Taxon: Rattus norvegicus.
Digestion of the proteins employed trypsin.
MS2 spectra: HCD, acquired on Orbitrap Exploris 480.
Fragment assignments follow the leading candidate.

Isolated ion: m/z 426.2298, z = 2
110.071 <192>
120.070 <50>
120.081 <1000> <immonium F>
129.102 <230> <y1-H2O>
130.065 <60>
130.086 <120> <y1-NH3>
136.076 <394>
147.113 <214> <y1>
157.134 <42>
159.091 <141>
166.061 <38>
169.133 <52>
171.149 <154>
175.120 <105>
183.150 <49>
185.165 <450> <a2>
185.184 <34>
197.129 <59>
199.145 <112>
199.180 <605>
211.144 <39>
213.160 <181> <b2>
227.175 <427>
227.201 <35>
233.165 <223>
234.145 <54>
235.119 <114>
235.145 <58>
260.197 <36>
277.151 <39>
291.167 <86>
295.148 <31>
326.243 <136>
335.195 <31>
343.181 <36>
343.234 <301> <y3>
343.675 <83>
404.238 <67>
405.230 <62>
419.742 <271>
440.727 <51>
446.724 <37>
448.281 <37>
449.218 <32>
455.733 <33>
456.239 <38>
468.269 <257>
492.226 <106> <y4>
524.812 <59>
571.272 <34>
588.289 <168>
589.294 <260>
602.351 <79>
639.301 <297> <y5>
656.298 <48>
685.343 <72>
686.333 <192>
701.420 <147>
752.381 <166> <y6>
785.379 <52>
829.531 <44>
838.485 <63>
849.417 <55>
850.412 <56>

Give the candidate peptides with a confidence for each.
VLFC[+45.9877]PVK - secure

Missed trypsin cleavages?
No, none.

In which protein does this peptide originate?
SUMO-activating enzyme subunit 1 (Sae1, Q6AXQ0), residues 214 to 220 (shared; other genes: 1).

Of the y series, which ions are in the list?
y1, y3, y4, y5 and y6.

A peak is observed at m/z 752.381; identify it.
For m/z 752.381, the assignment is y6: the last 6 residues (LFCPVK), charge 1+.